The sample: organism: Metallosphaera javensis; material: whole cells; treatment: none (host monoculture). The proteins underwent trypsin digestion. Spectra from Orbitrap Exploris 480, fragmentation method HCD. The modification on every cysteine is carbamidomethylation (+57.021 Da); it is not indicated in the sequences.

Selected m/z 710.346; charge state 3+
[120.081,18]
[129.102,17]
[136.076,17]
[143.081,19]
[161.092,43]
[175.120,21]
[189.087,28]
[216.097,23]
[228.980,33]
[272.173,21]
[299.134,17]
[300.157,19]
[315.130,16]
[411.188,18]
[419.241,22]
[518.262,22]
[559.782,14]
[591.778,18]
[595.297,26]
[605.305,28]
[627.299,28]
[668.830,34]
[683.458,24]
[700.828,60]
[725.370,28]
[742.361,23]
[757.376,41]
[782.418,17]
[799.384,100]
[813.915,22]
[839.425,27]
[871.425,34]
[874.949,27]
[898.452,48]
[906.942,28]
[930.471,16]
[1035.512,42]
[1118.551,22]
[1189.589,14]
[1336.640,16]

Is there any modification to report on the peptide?
Yes. The peptide carries the following: oxidation on M10.

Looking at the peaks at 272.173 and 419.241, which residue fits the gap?
The gap amounts to 147.068; the matching residue is phenylalanine (F) at residue mass 147.068.

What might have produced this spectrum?
TSQADLLFAM[+15.9949]HVGHGEFPR
Posterior probability: 0.99

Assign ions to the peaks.
799.384: y7
700.828: y12^2+
898.452: y8
161.092: a2
1035.512: y9
757.376: y13^2+
668.830: y12-64^2+
871.425: y15^2+
725.370: y13-64^2+
189.087: b2
605.305: y5
627.299: y11^2+
906.942: y16^2+
874.949: y16-64^2+
839.425: y15-64^2+
595.297: y11-64^2+
742.361: y6
216.097: int. SQ
419.241: y3
518.262: y9^2+
813.915: y14^2+
1118.551: y10-64
272.173: y2
175.120: y1
300.157: int. ADL
120.081: F immonium
591.778: y10^2+
299.134: b3-18
315.130: int. QAD
930.471: b9-17
559.782: y10-64^2+
1189.589: y11-64

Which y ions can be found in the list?
y1, y2, y3, y5, y6, y7, y8, y9, y10, y11, y12, y13, y14, y15 and y16.

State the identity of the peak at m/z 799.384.
The ion at m/z 799.384 is y7, corresponding to the last 7 residues (GHGEFPR), charge 1+.